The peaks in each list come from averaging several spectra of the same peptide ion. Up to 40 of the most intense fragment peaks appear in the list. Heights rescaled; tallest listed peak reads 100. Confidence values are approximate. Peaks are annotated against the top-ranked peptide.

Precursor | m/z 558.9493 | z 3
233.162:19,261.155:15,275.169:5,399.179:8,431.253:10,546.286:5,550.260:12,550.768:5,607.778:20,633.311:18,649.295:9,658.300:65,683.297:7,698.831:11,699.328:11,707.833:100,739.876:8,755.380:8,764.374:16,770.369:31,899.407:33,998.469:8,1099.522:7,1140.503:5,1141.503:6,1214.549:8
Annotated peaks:
y2	275.169
y4	431.253
y5	546.286
y6	633.311
y7	770.369
y8	899.407
y9	998.469
y10	1099.522
y10++	550.260
y11	1214.549
y11++	607.778
y12++	658.300
y13++	707.833
y14++	764.374
b2	261.155
y12-H2O++	649.295
y13-H2O++	698.831
y13-NH3++	699.328
a2	233.162
y10++ M+1	550.768
Matches:
1. FLVTDTVEHSDGVQK 0.99
PTMs: none
Theoretical neutral mass: 1673.8261 Da
Order not fixed by the main ion series: G12-V13, Q14-K15

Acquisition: Sample source (organism): Zea mays. The peptide ions were fragmented by CID.